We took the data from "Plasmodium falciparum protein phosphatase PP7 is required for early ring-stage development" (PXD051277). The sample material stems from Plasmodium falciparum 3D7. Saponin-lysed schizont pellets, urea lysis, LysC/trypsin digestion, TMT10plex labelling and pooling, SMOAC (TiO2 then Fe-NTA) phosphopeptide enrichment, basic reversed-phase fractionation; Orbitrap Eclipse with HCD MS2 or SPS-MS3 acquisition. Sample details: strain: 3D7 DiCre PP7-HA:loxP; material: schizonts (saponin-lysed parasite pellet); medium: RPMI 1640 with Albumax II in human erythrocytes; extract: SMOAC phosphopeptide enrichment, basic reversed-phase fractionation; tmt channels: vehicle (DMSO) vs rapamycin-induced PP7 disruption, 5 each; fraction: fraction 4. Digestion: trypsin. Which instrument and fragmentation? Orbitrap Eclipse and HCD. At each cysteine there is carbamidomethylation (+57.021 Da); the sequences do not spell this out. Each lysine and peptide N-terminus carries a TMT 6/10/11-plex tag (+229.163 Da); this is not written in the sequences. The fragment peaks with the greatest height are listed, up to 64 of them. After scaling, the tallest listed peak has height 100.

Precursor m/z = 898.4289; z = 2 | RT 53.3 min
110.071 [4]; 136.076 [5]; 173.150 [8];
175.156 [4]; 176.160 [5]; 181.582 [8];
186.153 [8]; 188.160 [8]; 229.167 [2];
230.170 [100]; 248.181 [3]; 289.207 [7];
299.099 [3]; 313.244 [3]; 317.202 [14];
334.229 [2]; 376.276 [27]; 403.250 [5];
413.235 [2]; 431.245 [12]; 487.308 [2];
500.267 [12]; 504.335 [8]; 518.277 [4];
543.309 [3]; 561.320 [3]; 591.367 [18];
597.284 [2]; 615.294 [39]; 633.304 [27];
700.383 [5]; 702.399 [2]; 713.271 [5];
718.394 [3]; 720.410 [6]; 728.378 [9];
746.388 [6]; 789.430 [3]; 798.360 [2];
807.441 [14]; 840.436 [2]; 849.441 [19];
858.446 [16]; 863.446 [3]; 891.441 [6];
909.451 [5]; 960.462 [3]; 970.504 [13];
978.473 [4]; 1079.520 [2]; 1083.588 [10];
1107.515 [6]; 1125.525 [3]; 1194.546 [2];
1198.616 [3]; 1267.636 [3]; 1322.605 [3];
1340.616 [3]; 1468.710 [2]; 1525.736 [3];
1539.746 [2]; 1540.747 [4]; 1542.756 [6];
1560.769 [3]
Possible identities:
1. SNS(+79.97)DIYSESQK (99%)
Share of listed intensity explained: 68%
Organism: Plasmodium falciparum
Measured neutral mass: 1794.843 Da
Order not fixed by the main ion series: none
Ion assignments: 136.076 imm(Y), 230.170 cleaved tag, 289.207 a1, 317.202 b1, 376.276 y1, 403.250 a2, 413.235 b2-H2O, 431.245 b2, 487.308 y2-NH3, 500.267 b3-H3PO4, 504.335 y2, 591.367 y3, 615.294 b4-H3PO4, 702.399 y4-H2O, 713.271 b4, 720.410 y4, 728.378 b5-H3PO4, 789.430 y5-H2O, 807.441 y5, 849.441 prec-H3PO4^2+, 891.441 b6-H3PO4, 970.504 y6, 978.473 b7-H3PO4, 1083.588 y7, 1107.515 b8-H3PO4, 1194.546 b9-H3PO4, 1198.616 y8, 1267.636 y9-H3PO4, 1322.605 b10-H3PO4